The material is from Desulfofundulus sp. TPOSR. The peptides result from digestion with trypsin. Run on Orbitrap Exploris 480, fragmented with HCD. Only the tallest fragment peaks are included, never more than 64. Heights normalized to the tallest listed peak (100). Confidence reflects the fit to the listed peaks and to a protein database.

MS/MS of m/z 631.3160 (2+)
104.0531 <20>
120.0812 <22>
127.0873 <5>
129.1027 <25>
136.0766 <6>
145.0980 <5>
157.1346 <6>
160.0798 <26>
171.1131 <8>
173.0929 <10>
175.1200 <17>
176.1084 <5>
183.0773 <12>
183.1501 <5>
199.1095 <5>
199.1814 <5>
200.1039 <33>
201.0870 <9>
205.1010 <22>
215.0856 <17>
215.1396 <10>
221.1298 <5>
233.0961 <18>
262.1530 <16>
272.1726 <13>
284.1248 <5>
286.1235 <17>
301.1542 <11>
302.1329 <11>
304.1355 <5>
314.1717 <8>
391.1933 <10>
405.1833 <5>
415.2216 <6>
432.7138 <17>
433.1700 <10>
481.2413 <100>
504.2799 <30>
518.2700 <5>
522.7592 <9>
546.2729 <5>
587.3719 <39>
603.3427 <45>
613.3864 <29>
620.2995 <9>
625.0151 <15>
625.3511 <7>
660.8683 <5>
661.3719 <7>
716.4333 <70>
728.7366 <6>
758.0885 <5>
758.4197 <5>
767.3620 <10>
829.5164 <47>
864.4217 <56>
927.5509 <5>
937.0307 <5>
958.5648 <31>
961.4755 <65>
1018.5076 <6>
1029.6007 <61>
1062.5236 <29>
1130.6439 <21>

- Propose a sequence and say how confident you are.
  AQTPPFMAGWR (prob. 0.99)

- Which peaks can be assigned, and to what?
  {"y_8(2+)": 481.2413, "y_8": 961.4755, "y_7": 864.4217, "b_2": 200.1039, "y_9": 1062.5236, "immonium F": 120.0812, "immonium M": 104.0531, "y_1": 175.1200, "y_7(2+)": 432.7138, "b_2-NH3": 183.0773, "b_3": 301.1542, "y_6": 767.3620, "y_5": 620.2995, "y_9-H2O(2+)": 522.7592, "b_3-NH3": 284.1248}

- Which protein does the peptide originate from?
  DNA polymerase III subunit delta (SAMN02745219_00094, A0A1M6AC07, Desulfofundulus thermosubterraneus), residues 68 to 78.